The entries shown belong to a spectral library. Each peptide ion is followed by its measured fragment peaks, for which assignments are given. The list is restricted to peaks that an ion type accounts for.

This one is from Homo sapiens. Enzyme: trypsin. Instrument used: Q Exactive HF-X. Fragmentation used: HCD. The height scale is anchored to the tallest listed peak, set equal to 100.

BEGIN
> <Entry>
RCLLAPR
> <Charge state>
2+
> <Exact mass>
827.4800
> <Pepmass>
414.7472
70.0658   66% "imm P"
86.0969   100% "imm L/I"
112.0872   18% "imm R-NH3"
157.1082   7% "y1-H2O"
158.0926   6% "y1-NH3"
175.1188   38% "y1"
255.1447   18% "y2-NH3"
272.1704   8% "y2"
405.7420   7% "precursor-H2O++"
406.2328   39% "precursor-NH3++"
557.3205   17% "b5"
672.3861   12% "y6"
END
Match probability: 95%